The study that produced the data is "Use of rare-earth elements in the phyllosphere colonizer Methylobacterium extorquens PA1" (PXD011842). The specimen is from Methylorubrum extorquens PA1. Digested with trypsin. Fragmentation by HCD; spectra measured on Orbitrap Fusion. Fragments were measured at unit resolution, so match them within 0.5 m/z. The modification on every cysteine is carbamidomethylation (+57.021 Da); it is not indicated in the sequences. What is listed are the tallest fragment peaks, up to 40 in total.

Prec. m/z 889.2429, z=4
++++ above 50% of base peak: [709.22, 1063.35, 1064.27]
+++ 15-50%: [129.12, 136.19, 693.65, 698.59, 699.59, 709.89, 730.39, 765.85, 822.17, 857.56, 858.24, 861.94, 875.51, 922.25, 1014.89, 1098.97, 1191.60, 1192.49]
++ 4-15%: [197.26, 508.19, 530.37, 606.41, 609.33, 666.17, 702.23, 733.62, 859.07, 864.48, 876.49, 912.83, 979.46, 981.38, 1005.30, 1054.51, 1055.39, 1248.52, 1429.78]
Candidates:
1. FKLPVLPTYLGEAPANEALATALGLKPGDLGFNR, probability 90%
Mods: none | Molecular formula: C165H261N41O46 | Mass error: +2.3 ppm | Cleavages seen: 10 of 33 | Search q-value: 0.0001
Annotated peaks: 136.19 -> imm. Y; 530.37 -> b9^2+; 606.41 -> y5; 698.59 -> b6; 709.22 -> y21^3+; 765.85 -> y15^2+; 822.17 -> y16^2+; 857.56 -> y17^2+ or y8-18; 875.51 -> y8; 876.49 -> y8 13C; 922.25 -> y18^2+; 979.46 -> y19^2+; 1014.89 -> y20^2+; 1063.35 -> y21^2+; 1098.97 -> y22^2+ or b21^2+; 1191.60 -> y24^2+ or b23^2+; 1248.52 -> y25^2+; 1429.78 -> b13